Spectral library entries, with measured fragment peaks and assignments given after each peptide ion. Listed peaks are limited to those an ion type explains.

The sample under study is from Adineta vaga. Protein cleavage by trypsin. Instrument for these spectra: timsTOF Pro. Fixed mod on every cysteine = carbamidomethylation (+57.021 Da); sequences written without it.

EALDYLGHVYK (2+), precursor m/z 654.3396
  (296.162, 1471) <b3-H2O>
  (308.170, 980) <internal-LGH>
  (411.190, 2216) <b4-H2O>
  (429.203, 733) <b4>
  (440.239, 642) <y7++>
  (546.304, 2917) <y4>
  (564.269, 1030) <a5>
  (574.253, 1064) <b5-H2O>
  (592.263, 1057) <b5>
  (603.327, 10000) <y5>
  (716.410, 8604) <y6>
  (879.473, 7642) <y7>
  (980.492, 821) <b9-H2O>
  (994.497, 8350) <y8>
  (998.483, 836) <b9>
  (1107.591, 6748) <y9>
How sure: 0.99

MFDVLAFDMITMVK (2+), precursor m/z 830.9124
  (251.121, 1680) <a2>
  (263.104, 693) <internal-FD>
  (279.114, 967) <b2>
  (328.187, 1693) <internal-DVL>
  (394.144, 8916) <b3>
  (399.226, 782) <internal-DVLA>
  (465.220, 3191) <a4>
  (478.268, 1428) <y4>
  (493.212, 2581) <b4>
  (507.229, 1357) <internal-FDMI>
  (578.303, 1109) <a5>
  (591.352, 724) <y5>
  (606.299, 2886) <b5>
  (677.327, 1676) <b6>
  (704.392, 797) <y6-H2O>
  (722.392, 1123) <y6>
  (837.422, 2448) <y7>
  (984.487, 8330) <y8>
  (1055.525, 10000) <y9>
  (1168.611, 6572) <y10>
  (1267.685, 1126) <y11>
  (1382.714, 428) <y12>
How sure: 0.99

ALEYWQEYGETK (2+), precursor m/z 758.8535
  (248.161, 385) <y2>
  (314.169, 1923) <b3>
  (315.148, 232) <internal-WQ>
  (350.147, 278) <internal-YW>
  (377.209, 251) <y3>
  (434.226, 1836) <y4>
  (449.240, 569) <a4>
  (477.239, 601) <b4>
  (597.287, 2549) <y5>
  (607.255, 930) <internal-EYWQ>
  (635.319, 699) <a5>
  (657.794, 247) <y10-H2O++>
  (658.282, 287) <y10-NH3++>
  (663.315, 897) <b5>
  (666.788, 406) <y10++>
  (726.333, 4309) <y6>
  (791.374, 423) <b6>
  (854.389, 5215) <y7>
  (1023.445, 793) <y8-NH3>
  (1040.469, 10000) <y8>
  (1083.475, 315) <b8>
  (1203.533, 4011) <y9>
  (1314.562, 471) <y10-H2O>
  (1332.578, 2128) <y10>
How sure: 0.99